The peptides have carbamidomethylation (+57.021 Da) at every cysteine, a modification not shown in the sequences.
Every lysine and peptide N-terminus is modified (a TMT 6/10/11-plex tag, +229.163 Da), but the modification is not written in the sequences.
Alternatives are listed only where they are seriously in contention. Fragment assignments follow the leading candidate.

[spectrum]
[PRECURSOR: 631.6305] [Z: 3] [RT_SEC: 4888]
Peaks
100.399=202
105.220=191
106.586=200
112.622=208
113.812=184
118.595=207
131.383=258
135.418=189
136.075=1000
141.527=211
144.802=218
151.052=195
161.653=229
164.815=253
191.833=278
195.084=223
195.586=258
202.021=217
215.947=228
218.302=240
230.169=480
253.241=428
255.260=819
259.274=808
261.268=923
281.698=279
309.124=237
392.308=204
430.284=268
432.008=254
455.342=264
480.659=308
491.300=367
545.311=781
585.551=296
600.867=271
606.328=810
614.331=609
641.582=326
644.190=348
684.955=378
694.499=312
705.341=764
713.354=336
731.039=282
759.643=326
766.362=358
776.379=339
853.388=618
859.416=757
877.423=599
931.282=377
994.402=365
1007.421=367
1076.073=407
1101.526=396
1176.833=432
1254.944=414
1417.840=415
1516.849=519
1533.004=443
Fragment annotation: y(2)+ at 491.30, y(3)+ at 606.33, y(4)+ at 766.36, y(5)+ at 853.39, b(2)+ at 430.28, b(3)+ at 545.31, b(4)+ at 705.34, b(5)+ at 776.38, b(6)+ at 877.42, b(6)-H2O+ at 859.42, Y immonium at 136.08, intact tag at 230.17
Top candidate: TVDCATYSCDDK [0.99]
Modifications: only the fixed ones; Chemical formula: C72[13C]8H127N17[15N]2O29S2; Intensity explained: 30%; Bonds covered: 9 of 11; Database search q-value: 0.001; Protein match: Uncharacterized protein (MGAL_10B061575, A0A8B6EA84)

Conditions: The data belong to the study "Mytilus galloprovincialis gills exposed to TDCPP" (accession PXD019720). Biological source: Mytilus galloprovincialis. Sample details: run type: fraction series; material: gills; mixed conditions: control, solvent control (acetone) and TDCPP 10 µg/L at 7 and 28 days; extract: high pH reversed-phase peptide fraction; fraction: fraction 2. Protease: trypsin. The data come from LTQ Orbitrap Elite.